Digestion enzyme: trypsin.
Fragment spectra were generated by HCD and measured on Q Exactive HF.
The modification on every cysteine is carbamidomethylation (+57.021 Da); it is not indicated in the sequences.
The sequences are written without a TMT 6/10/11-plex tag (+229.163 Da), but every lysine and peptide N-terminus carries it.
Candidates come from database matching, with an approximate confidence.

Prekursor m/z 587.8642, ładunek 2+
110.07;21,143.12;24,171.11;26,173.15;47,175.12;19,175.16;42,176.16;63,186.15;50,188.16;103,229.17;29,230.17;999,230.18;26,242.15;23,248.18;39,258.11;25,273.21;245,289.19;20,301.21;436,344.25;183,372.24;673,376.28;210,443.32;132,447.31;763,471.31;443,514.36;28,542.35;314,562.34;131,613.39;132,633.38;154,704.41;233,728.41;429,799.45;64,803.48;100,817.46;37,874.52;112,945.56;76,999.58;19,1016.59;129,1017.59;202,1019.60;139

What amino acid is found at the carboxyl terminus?
Lysine, i.e. K.

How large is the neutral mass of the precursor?
1173.714 Da, which is the difference m/z − 1.00728 multiplied by 2.

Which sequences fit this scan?
AAVAADAK (prob. 99%)

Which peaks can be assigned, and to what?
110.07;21 ?,143.12;24 int(AV-CO),171.11;26 int(AV),173.15;47 ?,175.12;19 ?,175.16;42 ?,176.16;63 ?,186.15;50 ?,188.16;103 ?,229.17;29 ?,230.17;999 tag ion,230.18;26 ?,242.15;23 int(AVA),248.18;39 ?,258.11;25 int(AAD),273.21;245 a1,289.19;20 ?,301.21;436 b1,344.25;183 a2,372.24;673 b2,376.28;210 y1,443.32;132 a3,447.31;763 y2,471.31;443 b3,514.36;28 a4,542.35;314 b4,562.34;131 y3,613.39;132 b5,633.38;154 y4,704.41;233 y5,728.41;429 b6,799.45;64 b7,803.48;100 y6,817.46;37 ?,874.52;112 y7,945.56;76 ?,999.58;19 ?,1016.59;129 ?,1017.59;202 ?,1019.60;139 ?

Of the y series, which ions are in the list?
y1, y2, y3, y4, y5, y6 and y7.

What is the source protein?
Glutathione hydrolase 1 proenzyme (GGT1, P19440), residues 41 to 48; number of other genes with the same peptide: 1.

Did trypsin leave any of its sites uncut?
There are none.

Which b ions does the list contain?
b1, b2, b3, b4, b5, b6 and b7.